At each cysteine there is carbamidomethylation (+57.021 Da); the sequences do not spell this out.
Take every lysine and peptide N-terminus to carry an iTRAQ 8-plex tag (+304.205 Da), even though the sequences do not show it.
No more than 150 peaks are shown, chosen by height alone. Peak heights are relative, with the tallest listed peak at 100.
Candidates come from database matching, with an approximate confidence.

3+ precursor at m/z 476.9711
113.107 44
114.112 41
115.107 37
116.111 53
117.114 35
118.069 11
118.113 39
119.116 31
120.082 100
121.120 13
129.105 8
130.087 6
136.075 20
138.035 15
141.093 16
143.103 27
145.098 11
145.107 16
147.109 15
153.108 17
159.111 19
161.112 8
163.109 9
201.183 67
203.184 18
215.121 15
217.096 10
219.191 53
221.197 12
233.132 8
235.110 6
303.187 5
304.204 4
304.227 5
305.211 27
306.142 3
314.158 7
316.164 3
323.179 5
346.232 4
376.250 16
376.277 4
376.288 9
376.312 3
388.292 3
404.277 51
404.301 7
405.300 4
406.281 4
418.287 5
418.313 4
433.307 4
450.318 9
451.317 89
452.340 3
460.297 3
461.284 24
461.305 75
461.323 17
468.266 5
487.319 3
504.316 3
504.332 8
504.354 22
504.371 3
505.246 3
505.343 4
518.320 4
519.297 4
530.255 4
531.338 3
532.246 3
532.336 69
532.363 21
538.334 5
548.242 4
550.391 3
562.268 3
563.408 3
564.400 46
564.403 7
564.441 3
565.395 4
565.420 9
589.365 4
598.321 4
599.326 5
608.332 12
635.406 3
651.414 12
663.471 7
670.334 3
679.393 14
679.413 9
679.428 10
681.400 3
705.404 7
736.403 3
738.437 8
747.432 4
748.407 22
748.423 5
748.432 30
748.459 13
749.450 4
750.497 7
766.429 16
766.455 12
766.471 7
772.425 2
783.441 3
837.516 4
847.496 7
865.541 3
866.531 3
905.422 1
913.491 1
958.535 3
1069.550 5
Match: VGAFSVLK
Reliability: almost certain
PTMs: only the fixed ones
Monoisotopic mass: 1427.8962 Da
Error: -3.3 ppm
Order not fixed by the main ion series: none
Marked peaks: y1 at 451.317; y2 at 564.403; y3 at 663.471; y4 at 750.497; b1 at 404.277; b2 at 461.305; b3 at 532.336; b4 at 679.413; b5 at 766.429; y7-H2O 2+ at 504.316; b5-H2O at 748.432; b6-H2O at 847.496; a1 at 376.288; a2 at 433.307; a3 at 504.354; a4 at 651.414; int(AFS) at 306.142; whole tag at 305.211; reporter ion at 113.107; reporter ion at 114.112; reporter ion at 115.107; reporter ion at 116.111; reporter ion at 117.114; reporter ion at 118.113; reporter ion at 119.116; reporter ion at 121.120

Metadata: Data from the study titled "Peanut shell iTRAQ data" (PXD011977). The analysed material came from Arachis hypogaea. The sample: run type: fraction series; material: shell; extract: high-pH reversed-phase peptide fraction; itraq channels: mixed treatment conditions. The proteins underwent trypsin digestion. The peptides were measured on TripleTOF 5600.